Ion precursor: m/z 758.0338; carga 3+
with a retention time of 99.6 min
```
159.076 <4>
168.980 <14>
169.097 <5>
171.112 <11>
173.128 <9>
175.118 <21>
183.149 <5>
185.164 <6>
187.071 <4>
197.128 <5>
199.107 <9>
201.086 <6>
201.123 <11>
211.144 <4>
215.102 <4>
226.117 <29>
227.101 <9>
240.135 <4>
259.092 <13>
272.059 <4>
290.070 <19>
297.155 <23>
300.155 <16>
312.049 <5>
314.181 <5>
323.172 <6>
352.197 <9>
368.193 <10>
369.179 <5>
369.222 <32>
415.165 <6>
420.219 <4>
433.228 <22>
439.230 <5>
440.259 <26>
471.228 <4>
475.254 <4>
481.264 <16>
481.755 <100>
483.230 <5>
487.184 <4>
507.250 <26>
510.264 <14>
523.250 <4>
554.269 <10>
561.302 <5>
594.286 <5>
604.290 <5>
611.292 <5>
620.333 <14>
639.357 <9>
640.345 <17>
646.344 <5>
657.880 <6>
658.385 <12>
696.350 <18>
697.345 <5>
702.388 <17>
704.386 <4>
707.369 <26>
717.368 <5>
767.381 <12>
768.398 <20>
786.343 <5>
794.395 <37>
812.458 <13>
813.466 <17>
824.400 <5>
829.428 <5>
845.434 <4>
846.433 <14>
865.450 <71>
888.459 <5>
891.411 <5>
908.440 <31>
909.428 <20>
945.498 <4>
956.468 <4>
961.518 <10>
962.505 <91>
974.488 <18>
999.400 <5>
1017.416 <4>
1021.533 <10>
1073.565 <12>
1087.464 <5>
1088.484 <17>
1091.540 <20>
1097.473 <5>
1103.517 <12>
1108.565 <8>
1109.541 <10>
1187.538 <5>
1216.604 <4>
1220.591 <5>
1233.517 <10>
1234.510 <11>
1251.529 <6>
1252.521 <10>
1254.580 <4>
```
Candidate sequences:
1. AAAPQAWAGPMEEPPQAQ[Deamidated]APPR: 55%
2. AAAPQAWAGPMEEPPQ[Deamidated]AQAPPR: 45%
Species: Macaca mulatta | Precursor neutral mass: 2271.080 Da
Marked peaks under the best match:
175.118: y1
369.222: y3
440.259: y4
640.345: y6
768.398: y7
865.450: y8
433.228: y8++
962.505: y9
481.755: y9++
1091.540: y10
1220.591: y11
439.230: b5
510.264: b6
696.350: b7
767.381: b8
824.400: b9
352.197: y3-NH3
169.097: internal AP
199.107: internal EP-CO
201.086: internal AQ[Deamidated]
226.117: internal PQ
227.101: internal EP
240.135: internal AAP
259.092: internal EE
297.155: internal APQ
323.172: internal PPQ
368.193: internal AAPQ
415.165: internal GPME
483.230: internal PQAW
487.184: internal PMEE
523.250: internal PPQAQ[Deamidated]
554.269: internal PQAWA
594.286: internal PPQAQ[Deamidated]A
611.292: internal PQAWAG

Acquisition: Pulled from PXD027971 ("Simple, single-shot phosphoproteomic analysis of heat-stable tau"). The study's record names Macaca mulatta and Rattus norvegicus. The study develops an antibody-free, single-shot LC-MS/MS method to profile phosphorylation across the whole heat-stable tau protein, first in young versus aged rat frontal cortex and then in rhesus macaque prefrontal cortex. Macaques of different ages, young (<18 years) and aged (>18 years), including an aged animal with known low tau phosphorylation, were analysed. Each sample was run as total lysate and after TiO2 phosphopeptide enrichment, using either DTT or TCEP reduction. Heat-stable (boiled, high salt, beta-mercaptoethanol) brain lysate; DTT or TCEP reduction, iodoacetamide alkylation, trypsin digestion, C18 desalting; total or TiO2-enriched phosphopeptides; nanoAcquity C18 140 min gradient, Q Exactive Plus, top-20 DDA HCD. Sample details: material: dorsolateral prefrontal cortex; time: 15.5 years of age; age group: young; extract: heat-stable fraction, total lysate (unenriched). Protein cleavage by trypsin.